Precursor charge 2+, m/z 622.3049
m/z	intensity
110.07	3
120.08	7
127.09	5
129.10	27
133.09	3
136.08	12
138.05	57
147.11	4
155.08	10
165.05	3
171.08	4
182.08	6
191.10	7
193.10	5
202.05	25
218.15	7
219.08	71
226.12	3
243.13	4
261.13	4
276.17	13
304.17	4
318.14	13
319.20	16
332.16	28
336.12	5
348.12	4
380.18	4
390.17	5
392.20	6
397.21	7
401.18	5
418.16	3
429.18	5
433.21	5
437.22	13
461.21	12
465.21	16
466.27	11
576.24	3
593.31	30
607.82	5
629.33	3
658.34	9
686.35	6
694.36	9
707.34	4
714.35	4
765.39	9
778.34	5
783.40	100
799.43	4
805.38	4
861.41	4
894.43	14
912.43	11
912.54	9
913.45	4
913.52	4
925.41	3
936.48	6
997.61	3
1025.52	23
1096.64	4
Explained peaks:
  191.10 y2
  319.20 y3
  466.27 y4
  629.33 y5
  686.35 y6
  783.40 y7
  392.20 y7 2+
  219.08 b2
  332.16 b3
  461.21 b4
  778.34 b7
  925.41 b8
  765.39 y7-H2O
  894.43 y8-H2O
  155.08 b2-CH4SO
  397.21 b4-CH4SO
  714.35 b7-CH4SO
  861.41 b8-CH4SO
  304.17 a3
  433.21 a4
  243.13 internal IE
  261.13 internal M(ox)I
  276.17 internal FK
  318.14 internal PGY
  390.17 internal M(ox)IE
  465.21 internal PGYF
  593.31 internal PGYFK
  694.36 internal PGYFKT
  120.08 imm(F)
  136.08 imm(Y)
Candidate: AM(ox)IEPGYFKTA, very strong, 99%
Formula: C57H86N12O17S
Theoretical neutral mass: 1242.5955 Da
Precursor mass error: -0.2 ppm
Bonds covered: 8 of 10
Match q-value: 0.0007
Organism: Homo sapiens

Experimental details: The sample under study is from Homo sapiens. Conditions of this sample: extract: HLA-I bound peptides (immunoprecipitation). Digestion protocol: none (no protease). Mass spectrometer Orbitrap Fusion Lumos, fragmentation HCD.